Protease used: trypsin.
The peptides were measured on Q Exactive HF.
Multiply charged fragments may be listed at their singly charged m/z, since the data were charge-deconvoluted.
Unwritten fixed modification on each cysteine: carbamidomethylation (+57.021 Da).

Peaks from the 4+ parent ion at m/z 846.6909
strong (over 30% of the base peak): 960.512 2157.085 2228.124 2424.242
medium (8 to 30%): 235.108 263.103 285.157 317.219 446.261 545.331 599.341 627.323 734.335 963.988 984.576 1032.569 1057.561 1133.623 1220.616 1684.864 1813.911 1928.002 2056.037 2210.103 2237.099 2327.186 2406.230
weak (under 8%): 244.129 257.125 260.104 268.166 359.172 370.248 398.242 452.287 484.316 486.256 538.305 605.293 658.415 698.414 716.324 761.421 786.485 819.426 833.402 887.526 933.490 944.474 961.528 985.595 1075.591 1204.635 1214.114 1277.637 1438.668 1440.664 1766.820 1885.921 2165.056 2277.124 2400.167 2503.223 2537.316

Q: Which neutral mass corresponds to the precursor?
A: 3382.734 Da, i.e. (m/z − 1.00728) × 4.

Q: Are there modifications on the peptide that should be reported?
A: No, there is none to report.

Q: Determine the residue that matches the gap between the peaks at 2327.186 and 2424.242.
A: The separation is 97.056, consistent with proline (P) at residue mass 97.053.

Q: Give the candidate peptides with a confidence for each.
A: DFVDKEILPVATELEHRDEYPTQIVEGLK
Estimated confidence: firm, 99%

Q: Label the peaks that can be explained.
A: a2 235.108 | int. DK 244.129 | b2 263.103 | int. PVA 268.166 | y3 317.219 | y4 446.261 | int. KEIL 484.316 | int. DKEI 486.256 | y5 545.331 | b5 605.293 | y6 658.415 | b6-H2O 716.324 | b6 734.335 | y8 887.526 | b8 960.512 | y9 984.576 | b9 1057.561 | y14 1684.864 | y15 1813.911 | y17 2056.037 | y18 2157.085 | y19-H2O 2210.103 | y19 2228.124 | b19 2237.099 | y20 2327.186 | b20 2400.167 | y21-H2O 2406.230 | y21 2424.242 | y22 2537.316